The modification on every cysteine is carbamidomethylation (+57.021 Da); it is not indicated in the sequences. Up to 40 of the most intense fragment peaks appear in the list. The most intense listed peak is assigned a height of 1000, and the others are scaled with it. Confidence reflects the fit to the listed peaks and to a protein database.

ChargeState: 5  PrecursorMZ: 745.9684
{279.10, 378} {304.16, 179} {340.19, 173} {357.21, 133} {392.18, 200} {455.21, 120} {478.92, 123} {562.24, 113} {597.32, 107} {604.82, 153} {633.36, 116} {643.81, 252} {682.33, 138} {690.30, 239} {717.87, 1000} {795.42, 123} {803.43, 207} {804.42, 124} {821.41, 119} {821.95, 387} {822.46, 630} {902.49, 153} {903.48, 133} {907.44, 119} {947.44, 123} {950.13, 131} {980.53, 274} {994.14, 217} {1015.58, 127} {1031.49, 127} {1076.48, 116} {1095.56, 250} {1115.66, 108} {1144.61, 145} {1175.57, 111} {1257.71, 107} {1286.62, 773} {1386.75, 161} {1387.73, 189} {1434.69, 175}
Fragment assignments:
y2 304.16
b3-NH3 340.19
b3 357.21
int. DYL 392.18
y4 562.24
int. PLEEK 597.32
b5 633.36
y10++ 643.81
y5 690.30
y7 947.44
y22+++ 950.13
y24+++ 1031.49
y8 1076.48
y10 1286.62
Putative IDs:
  IKDYLLMEEEFIRNQEQMKPLEEKQEEER selected as M+1 0.70
  IKDYLLMEEEFIRN[+0.9840]QEQMKPLEEKQEEER 0.05
  IKDYLLMEEEFIRNQEQ[+0.9840]MKPLEEKQEEER 0.05
  something else 0.20
Protein match: 26S proteasome regulatory subunit 4 (PSMC1, P62191)
Position in protein: 68-96
Taxon: Homo sapiens
Neutral mass: 3724.806 Da (M+1 peak)

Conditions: The analysed material came from Homo sapiens. Protease: trypsin. Spectra were acquired by HCD fragmentation.